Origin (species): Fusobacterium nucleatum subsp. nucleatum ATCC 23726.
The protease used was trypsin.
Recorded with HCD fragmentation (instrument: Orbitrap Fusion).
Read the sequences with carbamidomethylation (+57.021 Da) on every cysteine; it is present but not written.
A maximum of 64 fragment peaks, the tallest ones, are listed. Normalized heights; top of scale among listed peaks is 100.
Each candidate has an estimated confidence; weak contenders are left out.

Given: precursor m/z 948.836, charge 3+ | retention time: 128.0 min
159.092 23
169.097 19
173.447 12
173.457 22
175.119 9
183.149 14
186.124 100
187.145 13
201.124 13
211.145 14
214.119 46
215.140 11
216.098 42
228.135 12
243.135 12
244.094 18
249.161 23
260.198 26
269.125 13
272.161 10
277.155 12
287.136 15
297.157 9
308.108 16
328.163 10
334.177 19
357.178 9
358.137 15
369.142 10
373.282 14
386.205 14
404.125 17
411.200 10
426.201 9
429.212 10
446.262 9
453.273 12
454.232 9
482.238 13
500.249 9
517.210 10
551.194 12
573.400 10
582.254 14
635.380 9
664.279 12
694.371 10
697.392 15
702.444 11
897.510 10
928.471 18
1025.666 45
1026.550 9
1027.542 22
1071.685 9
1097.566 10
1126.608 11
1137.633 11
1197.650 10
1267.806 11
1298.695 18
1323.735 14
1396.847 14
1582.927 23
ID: NVNTAVFCENIWENKPLIESIILK (0.50); alternatively NVNTAVFCENIWENKPLIESILLK (0.50)
The I/L forms fit the peaks equally well.
Precursor neutral mass: 2843.486 Da
Peaks accounted for under the best match: 159.092 immonium W, 186.124 a2+, 187.145 y3++, 214.119 b2+, 260.198 y2+, 269.125 NTA-H2O internal, 272.161 TAV internal, 287.136 NTA internal, 328.163 b3+, 357.178 ENI internal, 373.282 y3+, 386.205 VNTA internal, 404.125 CEN internal, 411.200 b4-H2O+, 429.212 b4+, 453.273 PLIE internal, 482.238 b5-H2O+, 500.249 b5+, 517.210 CENI internal, 551.194 FCEN internal, 573.400 y5+, 702.444 y6+, 1025.666 y9+, 1267.806 y11+, 1396.847 y12+, 1582.927 y13+